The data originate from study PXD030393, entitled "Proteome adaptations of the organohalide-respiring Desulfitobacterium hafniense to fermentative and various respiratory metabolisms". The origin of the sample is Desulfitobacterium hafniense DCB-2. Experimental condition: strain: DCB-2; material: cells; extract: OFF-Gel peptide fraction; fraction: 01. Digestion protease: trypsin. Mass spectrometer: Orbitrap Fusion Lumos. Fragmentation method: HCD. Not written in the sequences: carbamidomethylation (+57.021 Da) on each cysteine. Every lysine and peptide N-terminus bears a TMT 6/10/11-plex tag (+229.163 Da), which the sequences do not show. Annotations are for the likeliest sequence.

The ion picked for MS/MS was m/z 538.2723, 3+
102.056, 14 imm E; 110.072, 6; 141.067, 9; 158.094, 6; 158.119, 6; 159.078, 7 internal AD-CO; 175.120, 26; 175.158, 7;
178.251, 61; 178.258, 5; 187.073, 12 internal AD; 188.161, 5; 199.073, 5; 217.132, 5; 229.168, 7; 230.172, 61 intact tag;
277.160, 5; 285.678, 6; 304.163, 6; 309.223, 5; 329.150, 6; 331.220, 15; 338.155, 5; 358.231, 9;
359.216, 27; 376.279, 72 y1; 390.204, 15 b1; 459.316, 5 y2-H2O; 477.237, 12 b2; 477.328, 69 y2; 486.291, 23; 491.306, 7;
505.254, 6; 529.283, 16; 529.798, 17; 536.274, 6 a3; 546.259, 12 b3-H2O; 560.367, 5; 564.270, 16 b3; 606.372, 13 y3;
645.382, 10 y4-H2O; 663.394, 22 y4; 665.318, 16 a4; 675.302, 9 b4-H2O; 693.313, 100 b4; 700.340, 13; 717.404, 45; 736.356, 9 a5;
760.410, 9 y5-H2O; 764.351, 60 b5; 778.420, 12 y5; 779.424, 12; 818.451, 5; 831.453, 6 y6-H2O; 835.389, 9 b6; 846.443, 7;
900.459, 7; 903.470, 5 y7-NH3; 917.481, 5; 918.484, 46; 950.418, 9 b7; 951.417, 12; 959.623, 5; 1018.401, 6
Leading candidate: CSSEAADGETK
Match confidence: 99%
Close rivals: n/a
PTMs: only the fixed ones
Theoretical neutral mass: 1611.7816 Da
Mass error: +8.3 ppm
Backbone bonds with an ion: 10 of 10
Stretches of unproven order: none